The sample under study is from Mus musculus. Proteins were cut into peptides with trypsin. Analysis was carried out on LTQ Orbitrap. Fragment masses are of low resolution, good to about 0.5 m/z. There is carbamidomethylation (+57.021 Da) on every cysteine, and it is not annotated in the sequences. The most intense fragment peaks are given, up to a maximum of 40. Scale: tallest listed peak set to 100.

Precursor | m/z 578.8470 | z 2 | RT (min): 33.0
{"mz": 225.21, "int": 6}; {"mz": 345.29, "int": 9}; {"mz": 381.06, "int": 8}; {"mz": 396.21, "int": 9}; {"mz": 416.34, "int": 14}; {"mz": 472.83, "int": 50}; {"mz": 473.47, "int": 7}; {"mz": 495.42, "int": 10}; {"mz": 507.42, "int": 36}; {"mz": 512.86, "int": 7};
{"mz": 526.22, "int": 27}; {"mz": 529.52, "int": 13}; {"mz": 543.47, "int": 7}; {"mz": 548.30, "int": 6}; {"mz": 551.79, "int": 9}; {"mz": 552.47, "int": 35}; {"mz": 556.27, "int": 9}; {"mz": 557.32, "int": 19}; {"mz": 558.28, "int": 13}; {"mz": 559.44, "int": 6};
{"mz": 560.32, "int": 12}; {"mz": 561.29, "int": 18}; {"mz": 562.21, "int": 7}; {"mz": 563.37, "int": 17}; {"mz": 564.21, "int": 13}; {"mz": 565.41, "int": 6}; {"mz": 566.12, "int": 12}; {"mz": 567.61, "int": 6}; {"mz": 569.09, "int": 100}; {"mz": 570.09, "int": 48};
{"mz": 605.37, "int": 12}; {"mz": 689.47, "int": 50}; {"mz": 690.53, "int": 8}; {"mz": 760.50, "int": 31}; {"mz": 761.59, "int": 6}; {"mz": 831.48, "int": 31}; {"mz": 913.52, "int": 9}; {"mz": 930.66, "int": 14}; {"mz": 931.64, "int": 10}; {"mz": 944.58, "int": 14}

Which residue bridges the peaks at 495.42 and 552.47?
The distance between the peaks is 57.05, which fits the residue mass of glycine (G), 57.02.

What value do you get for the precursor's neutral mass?
1155.679 Da, calculated as (m/z − 1.00728) × 2.

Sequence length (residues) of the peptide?
11 residues long.

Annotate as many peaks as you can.
472.83 -> y9(2+), 689.47 -> y6, 552.47 -> y5, 831.48 -> y8, 760.50 -> y7, 944.58 -> y9, 416.34 -> y8(2+), 529.52 -> y10(2+), 605.37 -> b6, 495.42 -> y4, 345.29 -> y6(2+), 381.06 -> y7(2+), 690.53 -> y6 M+1, 761.59 -> y7 M+1

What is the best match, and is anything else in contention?
VLIAAHGNSLR[Label:13C(6)] 0.99

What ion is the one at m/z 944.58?
m/z 944.58 is identified as y9, representing the last 9 residues (IAAHGNSLR), charge 1+.

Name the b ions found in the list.
b6.

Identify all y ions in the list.
y4, y5, y6, y7, y8, y9 and y10.

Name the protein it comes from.
Phosphoglycerate mutase 2 (Pgam2, O70250), residues 181 to 191 (not unique: other genes encoding it, 1).